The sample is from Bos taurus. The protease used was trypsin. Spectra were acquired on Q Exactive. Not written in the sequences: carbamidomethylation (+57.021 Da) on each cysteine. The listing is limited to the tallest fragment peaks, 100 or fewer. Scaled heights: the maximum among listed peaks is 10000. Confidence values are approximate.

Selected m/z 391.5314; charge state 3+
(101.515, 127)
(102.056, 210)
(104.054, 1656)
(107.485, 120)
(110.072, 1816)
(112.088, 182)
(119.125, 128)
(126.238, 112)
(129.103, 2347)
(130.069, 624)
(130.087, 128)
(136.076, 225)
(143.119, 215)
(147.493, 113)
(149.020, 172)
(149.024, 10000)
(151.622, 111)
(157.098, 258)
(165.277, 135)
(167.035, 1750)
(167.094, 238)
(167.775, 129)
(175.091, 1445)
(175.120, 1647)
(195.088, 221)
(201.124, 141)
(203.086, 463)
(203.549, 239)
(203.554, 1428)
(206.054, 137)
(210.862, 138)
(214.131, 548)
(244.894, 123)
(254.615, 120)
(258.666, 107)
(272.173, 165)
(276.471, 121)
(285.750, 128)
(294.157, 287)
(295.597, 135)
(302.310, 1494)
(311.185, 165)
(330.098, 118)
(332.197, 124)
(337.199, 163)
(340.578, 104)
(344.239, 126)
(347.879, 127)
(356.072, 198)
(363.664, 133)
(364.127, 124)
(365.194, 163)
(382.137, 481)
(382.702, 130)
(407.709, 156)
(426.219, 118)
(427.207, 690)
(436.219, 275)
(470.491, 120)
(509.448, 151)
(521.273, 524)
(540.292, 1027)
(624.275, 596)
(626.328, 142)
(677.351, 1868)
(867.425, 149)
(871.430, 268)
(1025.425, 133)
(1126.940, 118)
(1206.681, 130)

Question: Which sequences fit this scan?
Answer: MAVGHHLHDR (secure)

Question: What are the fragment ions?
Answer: imm M at 104.05, imm H at 110.07, imm R-NH3 at 112.09, a2 at 175.09, y1 at 175.12, b2 at 203.09, VGH internal at 294.16, AVGH internal at 365.19, y6++ at 407.71, y3 at 427.21, y7++ at 436.22, y9++ at 521.27, y4 at 540.29, y5 at 677.35, y7 at 871.43

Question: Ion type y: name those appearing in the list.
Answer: y1, y3, y4, y5, y6, y7 and y9.